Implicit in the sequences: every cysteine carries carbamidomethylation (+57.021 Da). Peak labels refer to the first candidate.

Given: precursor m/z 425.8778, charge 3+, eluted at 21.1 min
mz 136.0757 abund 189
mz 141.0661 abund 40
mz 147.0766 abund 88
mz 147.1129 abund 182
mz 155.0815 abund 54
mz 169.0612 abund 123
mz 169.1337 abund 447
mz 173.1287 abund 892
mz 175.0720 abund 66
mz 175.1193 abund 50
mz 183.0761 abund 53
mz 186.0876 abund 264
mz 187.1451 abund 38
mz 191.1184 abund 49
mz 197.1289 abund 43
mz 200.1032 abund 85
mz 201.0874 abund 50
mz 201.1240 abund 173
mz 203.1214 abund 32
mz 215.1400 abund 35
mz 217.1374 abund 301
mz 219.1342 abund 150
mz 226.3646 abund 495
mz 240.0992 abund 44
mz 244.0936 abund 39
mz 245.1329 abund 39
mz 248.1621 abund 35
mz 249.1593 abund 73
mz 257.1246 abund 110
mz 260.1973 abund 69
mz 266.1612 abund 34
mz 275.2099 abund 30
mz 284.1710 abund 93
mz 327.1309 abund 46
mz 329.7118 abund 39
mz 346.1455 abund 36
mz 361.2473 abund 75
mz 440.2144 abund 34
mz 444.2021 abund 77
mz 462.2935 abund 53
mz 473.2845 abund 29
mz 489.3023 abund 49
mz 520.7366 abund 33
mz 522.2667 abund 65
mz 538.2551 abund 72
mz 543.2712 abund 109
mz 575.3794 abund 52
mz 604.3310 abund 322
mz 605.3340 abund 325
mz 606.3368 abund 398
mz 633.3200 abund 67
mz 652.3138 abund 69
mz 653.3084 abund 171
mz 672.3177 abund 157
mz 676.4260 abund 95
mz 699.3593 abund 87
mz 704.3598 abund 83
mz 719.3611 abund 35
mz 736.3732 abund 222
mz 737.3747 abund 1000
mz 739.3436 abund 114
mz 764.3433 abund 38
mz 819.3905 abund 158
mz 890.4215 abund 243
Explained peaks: 147.1129 (y1 +K), 284.1710 (y2 +H), 444.2021 (y3 +C), 543.2712 (y4 +V), 672.3177 (y5 +E), 819.3905 (y6 +F), 890.4215 (y7 +A), 538.2551 (y9(2+) +GQ), 201.1240 (b2 +TV), 266.1612 (y2-H2O), 440.2144 (b5-NH3), 173.1287 (a2), 257.1246 (internal GQA)
ID: TVGQAFEVCHK (0.99)
Chemical formula: C55H86N16O17S; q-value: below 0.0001; Taxon: Homo sapiens; Measured neutral mass: 1274.612 Da; Order not shown by the fragments: T1-V2, G3-Q4

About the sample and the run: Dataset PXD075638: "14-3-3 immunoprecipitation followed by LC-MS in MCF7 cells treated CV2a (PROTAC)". The analysed material came from Homo sapiens. Conditions of this sample: strain: MCF7; material: cells; extract: pan-14-3-3 immunoprecipitation. Enzyme used for proteolysis: trypsin. Data were collected with HCD fragmentation on Orbitrap Exploris 480.